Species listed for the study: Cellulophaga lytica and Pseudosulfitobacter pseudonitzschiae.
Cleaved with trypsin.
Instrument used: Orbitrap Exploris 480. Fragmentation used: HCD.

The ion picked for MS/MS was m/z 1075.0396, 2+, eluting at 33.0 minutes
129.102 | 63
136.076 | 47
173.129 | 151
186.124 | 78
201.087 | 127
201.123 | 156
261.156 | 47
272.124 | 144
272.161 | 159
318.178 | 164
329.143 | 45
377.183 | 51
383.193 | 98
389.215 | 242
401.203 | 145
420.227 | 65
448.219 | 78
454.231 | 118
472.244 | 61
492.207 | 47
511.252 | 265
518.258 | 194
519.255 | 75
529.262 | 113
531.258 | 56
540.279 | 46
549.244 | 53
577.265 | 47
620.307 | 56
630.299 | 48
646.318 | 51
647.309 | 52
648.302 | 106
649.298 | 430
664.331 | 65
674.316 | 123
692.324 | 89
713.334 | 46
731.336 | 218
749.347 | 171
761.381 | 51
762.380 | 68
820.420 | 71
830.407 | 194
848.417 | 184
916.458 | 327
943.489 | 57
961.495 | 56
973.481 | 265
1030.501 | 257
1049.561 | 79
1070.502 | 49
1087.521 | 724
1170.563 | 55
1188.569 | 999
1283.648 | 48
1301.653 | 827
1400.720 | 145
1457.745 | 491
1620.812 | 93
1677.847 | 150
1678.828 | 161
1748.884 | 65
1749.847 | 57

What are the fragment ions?
261.156 is y2 +NK, 318.178 is y3 +G, 389.215 is y4 +A, 518.258 is y5 +E, 649.298 is y6 +M, 762.380 is y7 +I, 916.458 is y9 +PG, 973.481 is y10 +G, 1030.501 is y11 +G, 1087.521 is y12 +G, 1188.569 is y13 +T, 1301.653 is y14 +I, 1400.720 is y15 +V, 1457.745 is y16 +G, 1620.812 is y17 +Y, 201.123 is b2 +SI, 272.161 is b3 +A, 401.203 is b4 +E, 472.244 is b5 +A, 529.262 is b6 +G, 692.324 is b7 +Y, 749.347 is b8 +G, 848.417 is b9 +V, 961.495 is b10 +I, 129.102 is y1-H2O, 1070.502 is y12-NH3, 1170.563 is y13-H2O, 1283.648 is y14-H2O, 383.193 is b4-H2O, 454.231 is b5-H2O, 511.252 is b6-H2O, 674.316 is b7-H2O, 731.336 is b8-H2O, 830.407 is b9-H2O, 943.489 is b10-H2O, 173.129 is a2, 664.331 is a7, 820.420 is a9, 201.087 is int. AE, 272.124 is int. AEA, 377.183 is int. GYGV, 136.076 is immonium Y

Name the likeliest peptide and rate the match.
SIAEAGYGVITGGGPGIMEAGNK
Match confidence: 0.99

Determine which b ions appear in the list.
b2, b3, b4, b5, b6, b7, b8, b9 and b10.

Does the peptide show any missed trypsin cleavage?
Missed sites: 0.

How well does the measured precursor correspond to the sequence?
Compared with the calculated m/z (1075.0333), the error amounts to +5.8 ppm.